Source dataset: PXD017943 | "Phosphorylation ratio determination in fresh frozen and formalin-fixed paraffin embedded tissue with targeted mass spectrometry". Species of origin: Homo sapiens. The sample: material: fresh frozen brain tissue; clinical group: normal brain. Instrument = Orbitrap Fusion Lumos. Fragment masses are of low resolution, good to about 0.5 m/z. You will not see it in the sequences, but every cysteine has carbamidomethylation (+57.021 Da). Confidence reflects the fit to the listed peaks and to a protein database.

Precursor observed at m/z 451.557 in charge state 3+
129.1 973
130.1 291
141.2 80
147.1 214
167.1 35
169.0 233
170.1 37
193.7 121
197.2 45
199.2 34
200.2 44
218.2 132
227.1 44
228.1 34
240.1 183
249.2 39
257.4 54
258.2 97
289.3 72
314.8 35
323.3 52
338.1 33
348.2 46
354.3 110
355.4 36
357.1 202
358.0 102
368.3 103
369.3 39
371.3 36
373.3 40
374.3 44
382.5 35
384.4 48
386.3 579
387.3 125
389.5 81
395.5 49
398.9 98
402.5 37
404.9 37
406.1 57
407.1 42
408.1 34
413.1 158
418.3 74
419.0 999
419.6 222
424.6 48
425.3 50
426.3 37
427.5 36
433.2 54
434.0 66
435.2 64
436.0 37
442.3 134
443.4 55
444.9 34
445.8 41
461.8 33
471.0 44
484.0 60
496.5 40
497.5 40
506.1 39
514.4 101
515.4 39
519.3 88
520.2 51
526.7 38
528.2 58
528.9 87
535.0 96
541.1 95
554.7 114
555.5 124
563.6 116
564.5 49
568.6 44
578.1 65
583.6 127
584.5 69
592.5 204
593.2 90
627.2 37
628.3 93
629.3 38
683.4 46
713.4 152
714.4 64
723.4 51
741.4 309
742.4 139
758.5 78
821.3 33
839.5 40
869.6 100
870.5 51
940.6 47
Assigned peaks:
129.1	y1-H2O
147.1	y1
354.3	b3-H2O
355.4	b3-H2O iso1
419.0	prec-H3PO4+++
442.3	y9-H3PO4++
514.4	y4 or a5
535.0	y10++
554.7	b11-H3PO4++
627.2	y5
713.4	y7-H3PO4
839.5	b8
Candidates:
1. QRSLGPSLAT[+79.9663]DK: 0.95
Formula: C53H94N17O22P; Theoretical neutral mass: 1351.6497 Da; Intensity explained: 30%; Backbone bonds with an ion: 4 of 11; From protein: Thioredoxin-related transmembrane protein 1 (TMX1, Q9H3N1); Protein positions: 268-279; Taxon: Homo sapiens; Neutral mass: 1351.649 Da; Residues the ladder does not order: Q1-R2, S3-S7, A9-D11